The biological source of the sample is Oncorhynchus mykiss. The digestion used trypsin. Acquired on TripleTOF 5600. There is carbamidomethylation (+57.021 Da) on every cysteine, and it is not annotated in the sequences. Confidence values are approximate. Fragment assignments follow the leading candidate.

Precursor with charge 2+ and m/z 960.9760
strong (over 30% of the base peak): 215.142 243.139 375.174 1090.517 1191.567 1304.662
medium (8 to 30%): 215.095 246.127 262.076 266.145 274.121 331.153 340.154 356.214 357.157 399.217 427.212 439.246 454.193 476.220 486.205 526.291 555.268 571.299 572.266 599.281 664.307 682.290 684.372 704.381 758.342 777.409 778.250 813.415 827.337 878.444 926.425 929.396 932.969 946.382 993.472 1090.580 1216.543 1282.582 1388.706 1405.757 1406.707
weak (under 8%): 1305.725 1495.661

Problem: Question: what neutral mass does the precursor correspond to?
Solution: M = (m/z − 1.00728) × 2 = 1919.937 Da.

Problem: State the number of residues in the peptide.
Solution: Length: 17 residues.

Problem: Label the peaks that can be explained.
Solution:
- 664.307: y6
- 777.409: y7
- 878.444: y8
- 993.472: y9
- 1090.517: y10
- 1191.567: y11
- 1304.662: y12
- 356.214: b3
- 1388.706: y13-NH3
- 599.281: b5-H2O
- 813.415: b7-H2O
- 215.142: a2
- 246.127: IC-CO internal
- 274.121: IC internal

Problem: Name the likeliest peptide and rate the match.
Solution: IEICTLTPDTLTDDSVK
Confidence: secure, 99%

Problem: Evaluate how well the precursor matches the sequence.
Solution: The m/z calculates to 960.9772, so the error is -1.2 ppm.